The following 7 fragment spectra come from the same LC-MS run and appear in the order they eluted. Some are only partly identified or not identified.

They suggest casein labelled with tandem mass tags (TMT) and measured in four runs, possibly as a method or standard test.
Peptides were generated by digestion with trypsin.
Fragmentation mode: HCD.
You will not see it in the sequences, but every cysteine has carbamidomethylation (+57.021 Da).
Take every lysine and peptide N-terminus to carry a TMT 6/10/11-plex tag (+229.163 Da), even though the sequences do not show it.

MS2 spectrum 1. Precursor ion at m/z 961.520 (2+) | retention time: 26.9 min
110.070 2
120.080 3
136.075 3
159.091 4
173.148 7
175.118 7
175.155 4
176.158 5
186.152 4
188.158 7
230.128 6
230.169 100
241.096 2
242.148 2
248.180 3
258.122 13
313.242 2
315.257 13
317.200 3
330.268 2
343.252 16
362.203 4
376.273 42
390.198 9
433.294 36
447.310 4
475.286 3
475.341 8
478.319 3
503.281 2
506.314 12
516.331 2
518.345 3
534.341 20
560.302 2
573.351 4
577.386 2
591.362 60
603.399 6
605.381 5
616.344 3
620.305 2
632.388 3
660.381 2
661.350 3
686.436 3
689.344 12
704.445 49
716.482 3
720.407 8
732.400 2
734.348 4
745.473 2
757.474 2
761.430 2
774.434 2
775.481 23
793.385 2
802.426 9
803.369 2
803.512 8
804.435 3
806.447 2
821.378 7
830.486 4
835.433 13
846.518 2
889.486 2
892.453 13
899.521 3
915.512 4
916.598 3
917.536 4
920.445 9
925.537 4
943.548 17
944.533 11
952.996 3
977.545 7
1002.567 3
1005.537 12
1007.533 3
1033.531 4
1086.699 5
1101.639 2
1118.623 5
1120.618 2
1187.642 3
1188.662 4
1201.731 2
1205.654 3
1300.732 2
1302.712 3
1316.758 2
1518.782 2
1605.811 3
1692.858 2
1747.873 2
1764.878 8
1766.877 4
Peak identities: none
Interpretation: unknown
Observed mass: 1921.025 Da

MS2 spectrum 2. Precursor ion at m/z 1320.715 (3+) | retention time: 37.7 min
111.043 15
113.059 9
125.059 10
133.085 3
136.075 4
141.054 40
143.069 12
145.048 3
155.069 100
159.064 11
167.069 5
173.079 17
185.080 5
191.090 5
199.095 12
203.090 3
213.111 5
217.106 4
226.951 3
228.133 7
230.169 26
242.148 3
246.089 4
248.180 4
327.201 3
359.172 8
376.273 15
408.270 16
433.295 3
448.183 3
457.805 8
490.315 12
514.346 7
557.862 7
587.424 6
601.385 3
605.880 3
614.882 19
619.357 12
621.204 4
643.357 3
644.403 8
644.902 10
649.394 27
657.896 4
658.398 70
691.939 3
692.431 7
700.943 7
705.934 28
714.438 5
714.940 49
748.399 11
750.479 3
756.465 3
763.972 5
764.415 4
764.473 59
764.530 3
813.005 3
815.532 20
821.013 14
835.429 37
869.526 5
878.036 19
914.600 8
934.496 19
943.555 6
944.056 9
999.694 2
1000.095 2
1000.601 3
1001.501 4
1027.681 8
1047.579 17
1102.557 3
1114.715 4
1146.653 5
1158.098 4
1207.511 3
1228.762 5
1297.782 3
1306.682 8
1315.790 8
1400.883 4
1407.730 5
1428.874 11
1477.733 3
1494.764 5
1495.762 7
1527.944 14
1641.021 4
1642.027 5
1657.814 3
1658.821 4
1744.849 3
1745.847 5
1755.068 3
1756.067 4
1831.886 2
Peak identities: y(1) = 376.273; y(2) = 490.315; y(3) = 619.357; y(4) = 748.399; y(5) = 835.429; y(6) = 934.496; y(7) = 1047.579; y(8) = 1146.653; y(9) = 1306.682; y(10) = 1407.730; y(11) = 1494.764; y(12) = 1657.814; y(13) = 1744.849; y(14) = 1831.886; b(1) = 587.424; b(3) = 815.532; b(3)++ = 408.270; b(4) = 914.600; b(4)++ = 457.805; b(5) = 1027.681; b(5)++ = 514.346; b(6) = 1114.715; b(6)++ = 557.862; b(7) = 1228.762; b(7)++ = 614.882; b(8) = 1315.790; b(8)++ = 658.398; b(9) = 1428.874; b(9)++ = 714.940; b(10) = 1527.944; b(10)++ = 764.473; b(11) = 1641.021; b(11)++ = 821.013; b(12) = 1755.068; b(12)++ = 878.036; b(13)++ = 943.555; b(14)++ = 1000.095; y(11)-NH3 = 1477.733; b(7)-H2O++ = 605.880; b(8)-H2O = 1297.782; b(8)-H2O++ = 649.394; b(9)-H2O++ = 705.934; b(12)-NH3++ = 869.526; a(5) = 999.694; a(9) = 1400.883; internal IN = 228.133; internal LQ = 242.148; internal NM = 246.089; internal VIN = 327.201; internal INM = 359.172; internal STCV = 448.183; immonium Y = 136.075; tag ion = 230.169; b(13)++ isotope = 944.056; b(14)++ isotope = 1000.601; y(11) isotope = 1495.762; b(11) isotope = 1642.027; y(12) isotope = 1658.821; y(13) isotope = 1745.847; b(12) isotope = 1756.067
Interpretation: KLDVLSNSLVINMLQSSYSTCVLVSEENK with an M+2 precursor - 99%
Mods: only the fixed ones | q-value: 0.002 | Observed mass: 3959.123 Da (M+2 peak)

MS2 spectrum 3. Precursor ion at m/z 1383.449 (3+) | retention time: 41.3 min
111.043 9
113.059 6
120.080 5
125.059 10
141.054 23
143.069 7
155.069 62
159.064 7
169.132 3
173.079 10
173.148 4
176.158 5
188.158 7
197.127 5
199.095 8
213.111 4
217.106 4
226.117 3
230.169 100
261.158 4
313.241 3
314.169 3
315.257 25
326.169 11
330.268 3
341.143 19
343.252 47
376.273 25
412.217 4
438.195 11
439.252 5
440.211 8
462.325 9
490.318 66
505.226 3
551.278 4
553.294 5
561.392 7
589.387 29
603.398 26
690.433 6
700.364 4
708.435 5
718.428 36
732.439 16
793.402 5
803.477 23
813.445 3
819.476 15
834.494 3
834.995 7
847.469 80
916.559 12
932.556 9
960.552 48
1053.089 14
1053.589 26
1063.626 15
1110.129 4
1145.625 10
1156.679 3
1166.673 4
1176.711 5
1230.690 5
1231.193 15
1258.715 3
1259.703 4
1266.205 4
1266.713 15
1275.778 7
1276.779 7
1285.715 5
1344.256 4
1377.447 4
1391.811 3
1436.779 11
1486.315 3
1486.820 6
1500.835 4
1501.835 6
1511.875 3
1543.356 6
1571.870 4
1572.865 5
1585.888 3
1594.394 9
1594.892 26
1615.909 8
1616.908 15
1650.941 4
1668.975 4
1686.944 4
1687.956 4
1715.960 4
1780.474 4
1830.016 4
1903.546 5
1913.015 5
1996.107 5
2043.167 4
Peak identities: y(1) = 376.273; y(3) = 603.398; y(4) = 732.439; y(5) = 803.477; y(6) = 916.559; y(7) = 1063.626; y(8) = 1176.711; y(9) = 1275.778; y(13) = 1615.909; y(14) = 1686.944; b(1) = 343.252; b(2) = 490.318; b(3) = 589.387; b(4) = 718.428; b(5) = 847.469; b(6) = 960.552; b(8) = 1156.679; b(9) = 1285.715; b(11) = 1511.875; b(12)++ = 834.494; b(16)++ = 1053.089; b(19)++ = 1230.690; b(20)++ = 1266.205; y(12)-NH3 = 1501.835; y(25)-H2O++ = 1486.820; b(12)-NH3 = 1650.941; a(1) = 315.257; a(2) = 462.325; a(3) = 561.392; a(4) = 690.433; a(5) = 819.476; a(6) = 932.556; internal PV-CO = 169.132; internal PV = 197.127; internal PQ = 226.117; internal IF = 261.158; internal LEA = 314.169; internal PVE = 326.169; internal PQD = 341.143; internal PPQD = 438.195; internal EIPV = 439.252; internal PGADV = 440.211; internal FVEE = 505.226; internal PPQDI = 551.278; internal PGADVI = 553.294; internal PVEIIR = 708.435; immonium F = 120.080; tag ion = 230.169; b(12)++ isotope = 834.995; b(16)++ isotope = 1053.589; b(19)++ isotope = 1231.193; b(20)++ isotope = 1266.713; y(9) isotope = 1276.779; y(13) isotope = 1616.908; y(14) isotope = 1687.956
Interpretation: LFVEEIPVEIIRPPQDILEAPGADVIFLAELNK with an M+2 precursor - 65%; or LFVEEIPVEIIRPPQ[Deamidated]DILEAPGADVIFLAELNK with an M+1 precursor - 35%
The extra dalton could be deamidation or an isotope peak.
Observed mass: 4147.325 Da (M+2 peak)

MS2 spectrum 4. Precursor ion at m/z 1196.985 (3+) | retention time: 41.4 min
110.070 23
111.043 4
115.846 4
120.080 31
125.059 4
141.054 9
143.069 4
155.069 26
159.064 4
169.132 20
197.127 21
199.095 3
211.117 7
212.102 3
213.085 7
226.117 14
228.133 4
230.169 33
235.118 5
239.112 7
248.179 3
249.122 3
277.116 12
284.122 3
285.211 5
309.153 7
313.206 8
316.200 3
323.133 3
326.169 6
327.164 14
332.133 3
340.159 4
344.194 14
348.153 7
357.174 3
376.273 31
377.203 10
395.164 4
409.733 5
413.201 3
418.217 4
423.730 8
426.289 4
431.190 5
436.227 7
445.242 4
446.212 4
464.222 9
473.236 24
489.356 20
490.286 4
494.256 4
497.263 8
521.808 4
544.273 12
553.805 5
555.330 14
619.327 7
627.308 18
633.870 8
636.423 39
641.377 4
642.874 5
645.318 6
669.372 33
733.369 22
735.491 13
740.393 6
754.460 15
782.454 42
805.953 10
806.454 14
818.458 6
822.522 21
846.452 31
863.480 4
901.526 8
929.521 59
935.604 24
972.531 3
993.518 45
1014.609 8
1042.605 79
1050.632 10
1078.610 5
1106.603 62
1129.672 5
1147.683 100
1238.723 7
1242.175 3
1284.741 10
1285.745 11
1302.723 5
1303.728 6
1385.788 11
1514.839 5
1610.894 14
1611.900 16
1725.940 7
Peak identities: y(1) = 376.273; y(2) = 489.356; y(3) = 636.423; y(4) = 735.491; y(5) = 822.522; y(6) = 935.604; y(7) = 1050.632; y(8) = 1147.683; y(9) = 1284.741; y(9)++ = 642.874; y(10) = 1385.788; y(12) = 1610.894; y(12)++ = 805.953; b(1) = 377.203; b(2) = 490.286; b(3) = 619.327; b(4) = 733.369; b(5) = 846.452; b(6) = 993.518; b(7) = 1106.603; b(9) = 1302.723; y(8)-H2O = 1129.672; y(9)-H2O++ = 633.870; b(2)-CH4SO = 426.289; b(3)-CH4SO = 555.330; b(4)-CH4SO = 669.372; b(5)-CH4SO = 782.454; b(6)-CH4SO = 929.521; b(7)-CH4SO = 1042.605; b(9)-CH4SO = 1238.723; b(11)-CH4SO = 1514.839; a(5) = 818.458; a(7) = 1078.610; internal PV-CO = 169.132; internal PV = 197.127; internal TH-CO = 211.117; internal NP = 212.102; internal PD = 213.085; internal PQ = 226.117; internal NI = 228.133; internal HP = 235.118; internal TH = 239.112; internal FE-CO = 249.122; internal FE = 277.116; internal PQT-H2O = 309.153; internal PDL = 326.169; internal PQT = 327.164; internal NPQ = 340.159; internal PVF = 344.194; internal FEA = 348.153; internal LEN = 357.174; internal PDLS = 413.201; internal PQTH = 464.222; internal PVFE = 473.236; internal PVFEA = 544.273; internal PVFEAT = 645.318; immonium H = 110.070; immonium F = 120.080; tag ion = 230.169; y(12)++ isotope = 806.454; y(9) isotope = 1285.745; b(9) isotope = 1303.728; y(12) isotope = 1611.900
Interpretation: M[Oxidation]LENIFLPVFEATINPQTHPDLSVFLK with an M+1 precursor - 90%; or M[Oxidation]LENIFLPVFEATIN[Deamidated]PQTHPDLSVFLK - 5%
The extra dalton could be deamidation or an isotope peak.
Mods: oxidation on M1 | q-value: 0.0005 | Observed mass: 3587.933 Da (M+1 peak)

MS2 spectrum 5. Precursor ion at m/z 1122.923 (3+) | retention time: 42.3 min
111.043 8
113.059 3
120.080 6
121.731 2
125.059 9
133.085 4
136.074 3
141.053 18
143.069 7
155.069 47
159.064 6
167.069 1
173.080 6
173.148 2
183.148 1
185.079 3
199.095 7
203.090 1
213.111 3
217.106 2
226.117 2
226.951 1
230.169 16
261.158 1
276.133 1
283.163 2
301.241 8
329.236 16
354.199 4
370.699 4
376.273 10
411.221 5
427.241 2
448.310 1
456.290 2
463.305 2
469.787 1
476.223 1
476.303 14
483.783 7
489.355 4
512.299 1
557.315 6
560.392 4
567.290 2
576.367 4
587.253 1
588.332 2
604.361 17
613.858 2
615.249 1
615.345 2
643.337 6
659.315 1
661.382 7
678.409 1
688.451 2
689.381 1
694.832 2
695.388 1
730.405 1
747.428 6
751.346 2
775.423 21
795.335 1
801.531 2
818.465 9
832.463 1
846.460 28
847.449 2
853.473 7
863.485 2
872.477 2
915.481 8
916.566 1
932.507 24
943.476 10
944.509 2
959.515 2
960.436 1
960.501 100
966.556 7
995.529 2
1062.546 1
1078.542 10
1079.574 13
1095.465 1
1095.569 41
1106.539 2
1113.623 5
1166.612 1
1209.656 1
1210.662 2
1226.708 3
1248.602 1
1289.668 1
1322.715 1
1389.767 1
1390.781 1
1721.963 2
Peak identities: y(1) = 376.273; y(2) = 489.355; y(3) = 560.392; y(4) = 688.451; y(5) = 801.531; y(6) = 916.566; y(9) = 1289.668; b(3) = 512.299; b(4) = 643.337; b(6) = 853.473; b(7) = 966.556; b(8) = 1113.623; b(9) = 1226.708; b(10) = 1389.767; a(4) = 615.345; immonium F = 120.080; immonium Y = 136.074; tag ion = 230.169; b(10) isotope = 1390.781
Interpretation: GPQMPLIFLYVVDTCIEDEDLQALK with an M+1 precursor - 90%
Mods: only the fixed ones | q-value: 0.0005 | Observed mass: 3365.747 Da (M+1 peak)

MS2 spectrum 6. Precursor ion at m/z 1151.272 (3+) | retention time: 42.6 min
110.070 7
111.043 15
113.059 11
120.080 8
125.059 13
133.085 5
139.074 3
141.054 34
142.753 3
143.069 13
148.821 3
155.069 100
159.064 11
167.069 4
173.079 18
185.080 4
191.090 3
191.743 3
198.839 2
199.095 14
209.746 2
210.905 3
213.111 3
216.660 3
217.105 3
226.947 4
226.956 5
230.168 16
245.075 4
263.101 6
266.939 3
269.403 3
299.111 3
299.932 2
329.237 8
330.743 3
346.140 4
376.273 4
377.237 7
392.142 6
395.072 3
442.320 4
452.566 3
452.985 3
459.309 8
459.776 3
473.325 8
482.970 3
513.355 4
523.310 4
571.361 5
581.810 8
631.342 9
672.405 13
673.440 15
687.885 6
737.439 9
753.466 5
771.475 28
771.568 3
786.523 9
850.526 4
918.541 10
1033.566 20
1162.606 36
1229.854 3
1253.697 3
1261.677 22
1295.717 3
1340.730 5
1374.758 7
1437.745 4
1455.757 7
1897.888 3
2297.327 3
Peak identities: y(1) = 376.273; y(2) = 523.310; y(4) = 737.439; y(5) = 850.526; b(1) = 329.237; b(2) = 442.320; b(3) = 571.361; b(4) = 672.405; b(5) = 771.475; b(6) = 918.541; b(7) = 1033.566; b(8) = 1162.606; b(9) = 1261.677; b(10) = 1374.758; y(2)-CH4SO = 459.309; y(4)-CH4SO = 673.440; y(5)-CH4SO = 786.523; y(10)-CH4SO = 1253.697; y(11)-CH4SO = 1340.730; b(5)-H2O = 753.466; b(25)-H2O++ = 1455.757; internal MVD = 346.140; internal FDE = 392.142; immonium H = 110.070; immonium F = 120.080; tag ion = 230.168
Interpretation: VLETVFDEVIMVDVLDSGDSAHLTLM[Oxidation]K with an M+1 precursor - 99%
Mods: oxidation on M26 | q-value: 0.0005 | Observed mass: 3450.794 Da (M+1 peak)

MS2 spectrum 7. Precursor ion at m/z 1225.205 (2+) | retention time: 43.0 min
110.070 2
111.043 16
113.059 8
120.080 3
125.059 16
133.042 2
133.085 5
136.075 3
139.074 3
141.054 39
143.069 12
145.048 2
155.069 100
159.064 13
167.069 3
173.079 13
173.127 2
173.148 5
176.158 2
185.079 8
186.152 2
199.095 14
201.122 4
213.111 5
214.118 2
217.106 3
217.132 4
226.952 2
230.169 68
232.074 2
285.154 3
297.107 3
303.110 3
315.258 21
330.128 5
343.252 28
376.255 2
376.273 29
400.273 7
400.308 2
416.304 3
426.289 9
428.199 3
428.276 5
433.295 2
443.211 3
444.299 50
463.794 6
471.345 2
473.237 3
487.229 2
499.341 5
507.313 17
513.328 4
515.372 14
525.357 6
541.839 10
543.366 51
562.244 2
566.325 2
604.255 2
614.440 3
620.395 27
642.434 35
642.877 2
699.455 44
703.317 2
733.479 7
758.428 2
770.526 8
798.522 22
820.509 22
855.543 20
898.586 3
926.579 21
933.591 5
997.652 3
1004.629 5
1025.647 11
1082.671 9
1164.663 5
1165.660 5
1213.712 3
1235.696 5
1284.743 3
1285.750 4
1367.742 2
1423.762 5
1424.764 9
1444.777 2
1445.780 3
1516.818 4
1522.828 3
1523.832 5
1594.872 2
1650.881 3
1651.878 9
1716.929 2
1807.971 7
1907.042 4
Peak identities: y(1) = 376.273; y(2) = 507.313; y(3) = 620.395; y(4) = 733.479; y(5) = 820.509; y(6) = 933.591; y(7) = 1004.629; y(8) = 1164.663; y(9) = 1235.696; y(11) = 1423.762; y(12) = 1522.828; y(14) = 1650.881; b(1) = 343.252; b(2) = 444.299; b(3) = 543.366; b(4) = 642.434; b(5) = 699.455; b(6) = 798.522; b(7) = 855.543; b(8) = 926.579; b(9) = 1025.647; b(10) = 1082.671; b(11) = 1213.712; b(12) = 1284.743; b(13) = 1444.777; b(2)-H2O = 426.289; b(3)-H2O = 525.357; a(1) = 315.258; a(2) = 416.304; a(3) = 515.372; a(4) = 614.440; a(6) = 770.526; a(8) = 898.586; a(9) = 997.652; internal TV-CO = 173.127; internal TV = 201.122; internal GVG = 214.118; internal AC = 232.074; internal GVGA = 285.154; internal ACA = 303.110; immonium C(cam) = 133.042; tag ion = 230.169; y(8) isotope = 1165.660; b(12) isotope = 1285.750; y(11) isotope = 1424.764; b(13) isotope = 1445.780; y(12) isotope = 1523.832; y(14) isotope = 1651.878
Interpretation: ITVVGVGAVGMACAISILMK with an M+1 precursor - 99%
Mods: only the fixed ones | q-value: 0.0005 | Observed mass: 2448.395 Da (M+1 peak)